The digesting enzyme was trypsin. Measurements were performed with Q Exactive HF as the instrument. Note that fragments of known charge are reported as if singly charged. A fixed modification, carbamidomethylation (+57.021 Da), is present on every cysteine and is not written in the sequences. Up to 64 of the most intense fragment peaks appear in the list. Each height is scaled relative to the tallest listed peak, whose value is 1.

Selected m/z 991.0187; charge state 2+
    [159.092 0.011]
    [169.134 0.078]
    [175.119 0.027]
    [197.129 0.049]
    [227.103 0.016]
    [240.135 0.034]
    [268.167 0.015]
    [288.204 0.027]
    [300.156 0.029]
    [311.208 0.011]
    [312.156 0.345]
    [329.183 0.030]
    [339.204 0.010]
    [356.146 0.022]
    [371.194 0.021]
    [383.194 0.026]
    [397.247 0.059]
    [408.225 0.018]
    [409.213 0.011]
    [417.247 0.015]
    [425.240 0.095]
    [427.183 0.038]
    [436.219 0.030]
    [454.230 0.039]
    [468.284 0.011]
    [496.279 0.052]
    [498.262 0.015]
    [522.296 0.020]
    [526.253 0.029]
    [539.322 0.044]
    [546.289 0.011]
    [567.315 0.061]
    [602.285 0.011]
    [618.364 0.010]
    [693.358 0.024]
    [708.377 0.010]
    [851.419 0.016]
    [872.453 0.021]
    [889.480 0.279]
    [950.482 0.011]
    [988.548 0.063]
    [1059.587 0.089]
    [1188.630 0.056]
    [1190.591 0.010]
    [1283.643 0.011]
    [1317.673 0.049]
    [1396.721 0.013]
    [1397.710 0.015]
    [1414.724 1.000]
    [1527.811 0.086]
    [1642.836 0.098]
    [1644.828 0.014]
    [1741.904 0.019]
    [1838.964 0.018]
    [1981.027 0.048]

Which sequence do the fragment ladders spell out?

The precursor, m/z 991.0187 with charge state 2+, has neutral mass 1980.023 Da.

y ions: C-terminus first, starting mass water plus a proton (19.018):
y1 175.119: +156.101 = R
y2 288.204: +113.085 = L/I
y3 417.247: +129.043 = E
y4 546.289: +129.042 = E
y5 693.358: +147.069 = F
y7 889.480: +196.122 = a gap that may be P + V (this step gives no order)
y8 988.548: +99.068 = V
y9 1059.587: +71.039 = A
y10 1188.630: +129.043 = E
y11 1317.673: +129.043 = E
y12 1414.724: +97.051 = P
y13 1527.811: +113.087 = L/I
y14 1642.836: +115.025 = D
y15 1741.904: +99.068 = V
y16 1838.964: +97.060 = P
Going from the last y ion to the whole peptide (MH+): 142.07 = tentatively A + A

b ladder as read from the N-terminus, with a proton (1.007) as the base:
b(n) 240.135: +239.128 = a stretch of undetermined residues
b(n) 339.204: +99.069 = V
b(n) 454.230: +115.026 = D
b(n) 567.315: +113.085 = L/I

Partial sequence: [gap 142.07]PVDLPEEAV[gap 196.122]FEELR. I and L are not distinguished.

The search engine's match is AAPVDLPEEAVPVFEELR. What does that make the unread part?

Gap 142.07 -> AA (142.074)
Gap 196.122 -> PV (196.121)
Total: 1980.020 Da calculated, 1980.023 Da from the precursor.

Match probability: 0.99
Marked peaks: 169.13 internal PV-28 | 175.12 y1 | 197.13 internal PV | 227.10 internal PE | 240.14 b3 | 268.17 internal APV | 288.20 y2 | 300.16 internal EAV | 311.21 a4 | 312.16 internal PVD | 339.20 b4 | 356.15 internal PEE | 383.19 internal APVD | 417.25 y3 | 425.24 internal PVDL | 427.18 internal PEEA | 436.22 b5-18 | 454.23 b5 | 522.30 internal PVDLP | 526.25 internal PEEAV | 539.32 a6 | 546.29 y4 | 567.32 b6 | 602.29 internal PVFEE | 693.36 y5 | 872.45 y7-17 | 889.48 y7 | 988.55 y8 | 1059.59 y9 | 1188.63 y10 | 1317.67 y11 | 1396.72 y12-18 | 1397.71 y12-17 | 1414.72 y12 | 1527.81 y13 | 1642.84 y14 | 1741.90 y15 | 1838.96 y16 | 1981.03 precursor